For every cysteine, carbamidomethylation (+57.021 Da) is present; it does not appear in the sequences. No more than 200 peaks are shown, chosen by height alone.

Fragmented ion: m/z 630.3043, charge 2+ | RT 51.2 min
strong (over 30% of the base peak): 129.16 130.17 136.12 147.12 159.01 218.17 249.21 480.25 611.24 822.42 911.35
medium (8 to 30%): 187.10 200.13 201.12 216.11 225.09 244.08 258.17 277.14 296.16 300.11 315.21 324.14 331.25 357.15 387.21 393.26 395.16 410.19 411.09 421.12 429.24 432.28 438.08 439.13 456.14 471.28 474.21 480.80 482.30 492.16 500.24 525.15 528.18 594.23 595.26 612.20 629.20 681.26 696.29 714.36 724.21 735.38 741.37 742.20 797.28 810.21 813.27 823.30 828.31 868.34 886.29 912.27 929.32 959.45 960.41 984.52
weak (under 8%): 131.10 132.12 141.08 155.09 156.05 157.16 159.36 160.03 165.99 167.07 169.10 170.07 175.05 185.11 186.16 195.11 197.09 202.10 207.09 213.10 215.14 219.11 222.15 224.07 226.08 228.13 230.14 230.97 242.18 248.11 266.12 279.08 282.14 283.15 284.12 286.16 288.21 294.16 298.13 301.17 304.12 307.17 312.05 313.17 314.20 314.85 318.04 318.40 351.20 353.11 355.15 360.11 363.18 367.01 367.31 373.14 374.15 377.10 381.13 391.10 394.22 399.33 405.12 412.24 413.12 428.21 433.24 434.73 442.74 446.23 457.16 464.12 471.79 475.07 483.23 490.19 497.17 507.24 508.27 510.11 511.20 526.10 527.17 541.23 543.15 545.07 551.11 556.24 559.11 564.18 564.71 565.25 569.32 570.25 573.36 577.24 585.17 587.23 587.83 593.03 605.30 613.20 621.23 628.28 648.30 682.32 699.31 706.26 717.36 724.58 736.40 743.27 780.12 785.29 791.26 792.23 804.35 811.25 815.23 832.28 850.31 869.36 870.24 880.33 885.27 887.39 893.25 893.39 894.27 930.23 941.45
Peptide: (carb)-AWHSSSETIAK, probability 0.90
Modifications: carbamylation on the N-terminus; Chemical formula: C54H82N16O19; Calculated monoisotopic mass: 1258.5942 Da; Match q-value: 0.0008; Source protein: Alkyl hydroperoxide reductase C (ahpC, P0AE10); Location: 81-91; Order not fixed by the main ion series: A1-W2
Identified fragments: y(1)-18 129.16; y(1) 147.12; immonium W 159.01; y(2)-18 200.13; y(2) 218.17; b(2)-18 283.15; y(3) 331.25; a(3) 410.19; y(4) 432.28; y(4) 13C 433.24; b(3) 438.08; b(3) 13C 439.13; y(9)^2 480.25; b(4)-18 507.24; b(4) 525.15; b(4) 13C 526.10; b(5)-18 594.23; y(6) 648.30; b(6)-18 681.26; b(6)-18 13C 682.32; b(6) 699.31; y(7)-18 717.36; y(7) 735.38; y(7) 13C 736.40; y(8) 822.42; y(8) 13C 823.30; b(7) 828.31; b(8)-18 911.35; b(8)-18 13C 912.27; b(8) 929.32; b(8) 13C 930.23; y(9)-18 941.45; y(9) 959.45; y(9) 13C 960.41

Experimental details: This one is from Escherichia coli. Sample details: material: cells. Proteins were digested with trypsin. The data come from Orbitrap Fusion Lumos. Expect fragment mass errors of up to 0.5 m/z.